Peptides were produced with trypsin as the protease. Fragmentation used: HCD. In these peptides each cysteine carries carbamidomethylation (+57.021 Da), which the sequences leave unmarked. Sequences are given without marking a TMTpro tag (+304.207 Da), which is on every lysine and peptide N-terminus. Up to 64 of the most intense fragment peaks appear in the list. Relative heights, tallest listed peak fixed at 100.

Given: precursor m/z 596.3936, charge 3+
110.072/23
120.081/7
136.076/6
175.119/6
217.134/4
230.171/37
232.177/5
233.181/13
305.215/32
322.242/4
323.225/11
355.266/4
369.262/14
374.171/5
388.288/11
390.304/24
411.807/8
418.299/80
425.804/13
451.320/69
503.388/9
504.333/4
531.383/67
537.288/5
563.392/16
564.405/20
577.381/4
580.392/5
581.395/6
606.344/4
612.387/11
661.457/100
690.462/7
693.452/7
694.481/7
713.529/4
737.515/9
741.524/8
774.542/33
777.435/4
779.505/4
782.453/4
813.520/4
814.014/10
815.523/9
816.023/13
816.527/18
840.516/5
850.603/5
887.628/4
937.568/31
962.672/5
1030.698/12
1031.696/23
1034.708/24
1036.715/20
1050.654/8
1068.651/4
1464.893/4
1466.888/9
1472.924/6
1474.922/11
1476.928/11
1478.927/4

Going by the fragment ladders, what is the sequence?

The precursor at m/z 596.3936 with charge 3+ has a neutral mass of 1786.159 Da.

y series, C-terminal residue first, counted from water plus a proton (19.018):
y1 451.320: +432.302 = K(+304.21)
y2 564.405: +113.085 = L/I
y3 693.452: +129.047 = E
y4 840.516: +147.064 = F
y5 937.568: +97.052 = P
y6 1050.654: +113.086 = L/I
Step from the final y ion to the whole peptide (MH+): 736.51 = K(+304.21) with the terminal +304.21

The b ladder begins at 1.007 (a proton) and is read from the N-terminus:
b1 737.515: +736.508 = K(+304.21) with the terminal +304.21
b2 850.603: +113.088 = L/I

The matching peptide is KLPFEIK; 1786.154 Da is its calculated mass. Caveat: nothing in these steps tells L from I.

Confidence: high
Ions assigned: immonium F (120.081), cleaved tag (305.215), b1++ (369.262), internal PFE (374.171), b2++ (425.804), y1 (451.320), y2 (564.405), b5++ (612.387), y3 (693.452), b1 (737.515), y4 (840.516), b2 (850.603), y5 (937.568), y6 (1050.654)